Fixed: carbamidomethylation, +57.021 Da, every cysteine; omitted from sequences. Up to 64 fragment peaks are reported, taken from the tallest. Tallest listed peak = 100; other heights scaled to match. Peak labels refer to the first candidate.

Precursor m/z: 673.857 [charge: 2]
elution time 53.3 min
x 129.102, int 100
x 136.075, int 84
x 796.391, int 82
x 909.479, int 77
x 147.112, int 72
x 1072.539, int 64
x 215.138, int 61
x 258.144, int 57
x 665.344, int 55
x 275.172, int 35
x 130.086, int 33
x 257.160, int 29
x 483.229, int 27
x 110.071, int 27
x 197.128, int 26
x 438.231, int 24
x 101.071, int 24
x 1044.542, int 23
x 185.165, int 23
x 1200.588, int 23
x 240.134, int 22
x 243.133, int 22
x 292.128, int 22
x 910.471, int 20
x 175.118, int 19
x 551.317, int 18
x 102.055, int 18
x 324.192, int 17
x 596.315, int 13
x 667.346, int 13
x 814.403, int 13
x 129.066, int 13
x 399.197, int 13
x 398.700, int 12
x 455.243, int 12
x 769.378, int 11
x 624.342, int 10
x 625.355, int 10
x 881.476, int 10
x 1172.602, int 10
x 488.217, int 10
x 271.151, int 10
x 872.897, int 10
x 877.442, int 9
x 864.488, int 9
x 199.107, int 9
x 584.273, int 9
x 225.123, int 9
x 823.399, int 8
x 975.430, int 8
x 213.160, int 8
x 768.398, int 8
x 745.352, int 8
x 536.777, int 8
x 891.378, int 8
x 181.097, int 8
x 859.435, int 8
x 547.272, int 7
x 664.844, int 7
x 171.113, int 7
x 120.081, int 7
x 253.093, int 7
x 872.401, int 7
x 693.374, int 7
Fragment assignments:
mz,ion
129.102,y1-H2O
136.075,imm. Y
796.391,b7
909.479,b8
147.112,y1
1072.539,b9
215.138,internal EL-CO
258.144,y2-NH3
665.344,precursor-NH3 2+
275.172,y2
130.086,y1-NH3
257.160,y2-H2O
483.229,b4
438.231,y3
101.071,imm. Q
1044.542,a9
1200.588,b10
243.133,internal EL
292.128,internal YQ
551.317,y4
102.055,imm. E
596.315,b5
667.346,b6
398.700,b7 2+
455.243,b8 2+
881.476,a8
1172.602,y10-H2O
271.151,b2
864.488,y7
225.123,internal EL-H2O
768.398,a7
536.777,b9 2+
664.844,precursor-H2O 2+
Best candidate: RNPDLAELYQK
ID confidence: 99%
PTMs: none | Calculated mass: 1345.6990 Da | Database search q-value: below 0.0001 | Order not fixed by the main ion series: R1-N2, P3-D4

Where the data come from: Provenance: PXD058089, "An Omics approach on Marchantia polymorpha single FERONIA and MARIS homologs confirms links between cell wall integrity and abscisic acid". Biological source: Marchantia polymorpha. Experimental condition: run type: fraction series; material: thallus with rhizoids; pooled conditions: Tak-1, Tak-2, Mpfer-1, Mpmri-1; extract: strong cation exchange fractionation; fraction: SCX fraction 8. Digestion: trypsin. Instrument: Q Exactive Plus; fragmentation: HCD.